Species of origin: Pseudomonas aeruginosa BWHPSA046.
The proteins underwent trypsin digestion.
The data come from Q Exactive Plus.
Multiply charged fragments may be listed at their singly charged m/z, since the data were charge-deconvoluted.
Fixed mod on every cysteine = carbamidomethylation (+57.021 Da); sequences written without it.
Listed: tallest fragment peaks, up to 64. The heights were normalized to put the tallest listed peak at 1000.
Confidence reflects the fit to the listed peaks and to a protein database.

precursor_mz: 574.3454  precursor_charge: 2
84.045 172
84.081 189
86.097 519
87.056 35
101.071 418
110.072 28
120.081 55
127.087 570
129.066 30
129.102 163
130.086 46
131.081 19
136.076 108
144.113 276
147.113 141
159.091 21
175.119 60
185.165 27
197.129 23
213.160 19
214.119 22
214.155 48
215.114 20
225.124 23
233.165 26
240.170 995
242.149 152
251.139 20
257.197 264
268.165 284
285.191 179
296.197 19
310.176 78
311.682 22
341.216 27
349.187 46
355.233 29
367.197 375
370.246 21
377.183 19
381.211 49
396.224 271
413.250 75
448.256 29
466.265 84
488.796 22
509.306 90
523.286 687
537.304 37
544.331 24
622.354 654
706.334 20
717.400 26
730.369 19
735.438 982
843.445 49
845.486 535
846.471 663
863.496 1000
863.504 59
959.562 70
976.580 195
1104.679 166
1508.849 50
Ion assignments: 147.113: y1 +K; 310.176: y2 +Y; 367.197: y3 +G; 466.265: y4 +V; 523.286: y5 +G; 622.354: y6 +V; 311.682: y6²⁺; 735.438: y7 +L; 863.496: y8 +Q; 976.580: y9 +L; 488.796: y9²⁺; 285.191: b2 +K[Carbamyl]L; 413.250: b3 +Q; 129.102: y1-H2O; 130.086: y1-NH3; 349.187: y3-H2O; 448.256: y4-H2O; 846.471: y8-NH3; 959.562: y9-NH3; 268.165: b2-NH3; 396.224: b3-NH3; 509.306: b4-NH3; 144.113: a1; 257.197: a2; 185.165: LV-CO internal; 213.160: LV internal; 214.119: GVG internal; 214.155: LQ-CO internal; 242.149: LQ internal; 341.216: QLV internal; 355.233: LQL internal; 377.183: GVGY internal; 84.045: immonium Q-NH3; 84.081: immonium K-NH3; 86.097: immonium L/I; 101.071: immonium Q; 136.076: immonium Y
Top hit: K[Carbamyl]LQLVGVGYK
Match confidence: 0.90
PTMs: carbamylation on K1
Molecular formula: C53H90N14O14
Calculated mass: 1146.6761 Da
Precursor error: +0.1 ppm
Matched intensity: 74%
Bonds covered: 9 of 9
Order taken from the database: none